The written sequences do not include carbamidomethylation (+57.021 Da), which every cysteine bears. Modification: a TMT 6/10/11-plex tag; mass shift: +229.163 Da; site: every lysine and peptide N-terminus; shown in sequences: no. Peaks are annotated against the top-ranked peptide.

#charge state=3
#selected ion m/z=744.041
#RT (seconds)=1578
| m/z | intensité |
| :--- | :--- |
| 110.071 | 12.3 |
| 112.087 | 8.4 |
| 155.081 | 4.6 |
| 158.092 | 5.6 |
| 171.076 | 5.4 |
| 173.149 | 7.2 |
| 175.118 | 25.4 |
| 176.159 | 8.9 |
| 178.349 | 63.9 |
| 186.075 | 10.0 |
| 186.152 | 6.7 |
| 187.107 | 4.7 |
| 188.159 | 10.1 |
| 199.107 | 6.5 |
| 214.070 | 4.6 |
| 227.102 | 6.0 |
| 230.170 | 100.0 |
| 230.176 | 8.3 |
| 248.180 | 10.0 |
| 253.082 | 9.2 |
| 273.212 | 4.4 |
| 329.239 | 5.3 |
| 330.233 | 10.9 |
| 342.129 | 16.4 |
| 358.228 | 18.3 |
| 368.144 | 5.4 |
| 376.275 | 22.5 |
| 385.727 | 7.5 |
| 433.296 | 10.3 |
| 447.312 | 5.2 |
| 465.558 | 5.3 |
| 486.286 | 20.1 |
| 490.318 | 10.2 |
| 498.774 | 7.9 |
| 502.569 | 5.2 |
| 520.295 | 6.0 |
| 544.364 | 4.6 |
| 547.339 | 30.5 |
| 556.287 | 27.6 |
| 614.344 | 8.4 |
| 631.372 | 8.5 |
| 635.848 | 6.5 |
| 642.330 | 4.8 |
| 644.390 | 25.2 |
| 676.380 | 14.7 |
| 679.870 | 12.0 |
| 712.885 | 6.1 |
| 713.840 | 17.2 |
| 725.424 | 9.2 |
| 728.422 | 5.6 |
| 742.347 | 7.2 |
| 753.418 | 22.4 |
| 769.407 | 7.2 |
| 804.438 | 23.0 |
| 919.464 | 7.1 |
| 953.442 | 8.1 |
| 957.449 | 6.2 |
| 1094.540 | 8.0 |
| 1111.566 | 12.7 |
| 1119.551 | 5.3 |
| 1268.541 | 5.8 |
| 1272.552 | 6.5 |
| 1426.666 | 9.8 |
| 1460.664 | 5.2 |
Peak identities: y_1 +K = 376.275, y_2 +G = 433.296, y_3 +G = 490.318, y_4 +G = 547.339, y_5 +E = 676.380, y_7 +GA = 804.438, y_8 +D = 919.464, y_10 +AE = 1119.551, y_13 +PED = 1460.664, b_1 +Q = 358.228, b_2 +Q = 486.286, b_3 +Q = 614.344, b_4^2 +R = 385.727, b_6^2 +PE = 498.774, b_7 +D = 1111.566, b_7^2 = 556.287, b_10 +AED = 1426.666, b_10^2 = 713.840, b_11^2 +G = 742.347, b_4-NH3 = 753.418, b_7-NH3 = 1094.540, a_1 = 330.233, PED internal = 342.129, imm. R-NH3 = 112.087, intact tag = 230.170
Leading candidate: QQQRPEDAEDGAEGGGK - secure, 99%
Formula: C85[13C]8H150N26[15N]2O35
Monoisotopic mass: 2229.1027 Da
From protein: RNA cytosine C(5)-methyltransferase NSUN2 (NSUN2, Q08J23)
Position in protein: 12-28
Protein's organism: Homo sapiens
Observed mass: 2229.101 Da
Stretches of unproven order: P5-E6, A8-E9

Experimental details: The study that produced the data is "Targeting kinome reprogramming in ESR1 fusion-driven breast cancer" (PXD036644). Species in the dataset: Homo sapiens and Mus musculus. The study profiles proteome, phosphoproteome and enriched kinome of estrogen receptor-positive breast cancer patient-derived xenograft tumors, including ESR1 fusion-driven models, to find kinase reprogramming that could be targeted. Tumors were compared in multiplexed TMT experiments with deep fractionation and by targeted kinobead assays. Experimental condition: material: patient-derived xenograft tumor; clinical group: ER-positive breast cancer; fraction: 05. The sample was digested using trypsin. The spectra come from LTQ Orbitrap, and fragmentation was by HCD.